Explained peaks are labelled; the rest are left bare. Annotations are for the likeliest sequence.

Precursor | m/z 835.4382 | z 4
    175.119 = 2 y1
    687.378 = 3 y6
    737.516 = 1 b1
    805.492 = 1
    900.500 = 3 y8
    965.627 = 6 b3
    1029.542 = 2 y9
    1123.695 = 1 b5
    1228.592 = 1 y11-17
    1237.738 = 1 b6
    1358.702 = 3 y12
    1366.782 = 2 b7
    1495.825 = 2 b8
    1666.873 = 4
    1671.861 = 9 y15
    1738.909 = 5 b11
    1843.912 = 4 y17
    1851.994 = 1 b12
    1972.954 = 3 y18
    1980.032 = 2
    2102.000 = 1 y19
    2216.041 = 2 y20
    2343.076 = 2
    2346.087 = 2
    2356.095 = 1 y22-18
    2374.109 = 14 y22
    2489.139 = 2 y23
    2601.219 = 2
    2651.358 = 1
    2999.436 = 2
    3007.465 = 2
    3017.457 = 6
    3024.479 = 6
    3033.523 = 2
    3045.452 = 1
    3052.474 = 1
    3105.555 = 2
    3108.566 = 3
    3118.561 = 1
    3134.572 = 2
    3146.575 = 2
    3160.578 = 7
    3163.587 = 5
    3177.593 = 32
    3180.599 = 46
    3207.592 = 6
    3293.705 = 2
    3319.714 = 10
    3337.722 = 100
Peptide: (+304.21)-K(+304.21)LDGTNEEGDAIELSEEGRPVQTSR (prob. 0.99)
Molecular formula: C127[13C]14H234N36[15N]4O52; Theoretical neutral mass: 3337.7247 Da; Backbone bonds with an ion: 15 of 24; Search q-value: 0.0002; Protein's organism: Rattus norvegicus; Neutral mass: 3337.724 Da; Stretches of unproven order: G4-T5, G9-D10, L14-E16, G18-R19, P20-S24

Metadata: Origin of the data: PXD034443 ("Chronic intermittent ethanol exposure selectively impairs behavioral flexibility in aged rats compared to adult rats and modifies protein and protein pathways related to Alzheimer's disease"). The sample material stems from Rattus norvegicus. Sample details: material: hippocampus; time: aged (70 weeks old at start); tmt mix: ethanol gavage and water gavage rats; fraction: 16. Enzyme: trypsin. Spectrometer: Q Exactive HF.